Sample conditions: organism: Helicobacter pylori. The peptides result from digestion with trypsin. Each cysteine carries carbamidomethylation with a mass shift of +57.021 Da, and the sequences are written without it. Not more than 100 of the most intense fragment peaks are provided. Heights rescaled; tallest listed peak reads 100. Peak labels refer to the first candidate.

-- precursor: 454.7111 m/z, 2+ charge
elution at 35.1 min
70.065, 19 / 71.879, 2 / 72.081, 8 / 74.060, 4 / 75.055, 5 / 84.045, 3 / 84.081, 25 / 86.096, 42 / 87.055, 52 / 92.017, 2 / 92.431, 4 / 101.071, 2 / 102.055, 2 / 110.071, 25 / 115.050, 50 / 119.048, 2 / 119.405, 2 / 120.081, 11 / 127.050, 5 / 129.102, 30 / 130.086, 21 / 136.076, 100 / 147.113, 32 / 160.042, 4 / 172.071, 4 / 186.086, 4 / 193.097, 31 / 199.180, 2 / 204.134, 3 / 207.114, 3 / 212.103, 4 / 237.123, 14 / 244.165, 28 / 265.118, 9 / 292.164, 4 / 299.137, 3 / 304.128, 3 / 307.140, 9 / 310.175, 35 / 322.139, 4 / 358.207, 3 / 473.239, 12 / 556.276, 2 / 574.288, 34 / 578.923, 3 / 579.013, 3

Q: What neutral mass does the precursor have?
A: M = (m/z − 1.00728) × 2 = 907.408 Da.

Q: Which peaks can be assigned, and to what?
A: 147.113 = y1, 310.175 = y2, 473.239 = y3, 574.288 = y4, 115.050 = b2, 172.071 = b3, 129.102 = y1-H2O, 130.086 = y1-NH3, 292.164 = y2-H2O, 556.276 = y4-H2O, 87.055 = a2, 237.123 = internal-YT-CO, 265.118 = internal-YT, 304.128 = internal-GYT-H2O, 322.139 = internal-GYT, 74.060 = T immonium, 84.081 = K-NH3 immonium, 136.076 = Y immonium

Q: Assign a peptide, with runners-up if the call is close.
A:
1) GGGYTYYK [confident]

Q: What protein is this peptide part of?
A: Chemotaxis protein (BB468_04800, A0AB36S3E0, Helicobacter pylori), residues 148 to 155 (shared; other genes: 30).

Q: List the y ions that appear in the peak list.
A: y1, y2, y3 and y4.

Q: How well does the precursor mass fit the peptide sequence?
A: Theory gives m/z 454.7111; the error is then +0.1 ppm.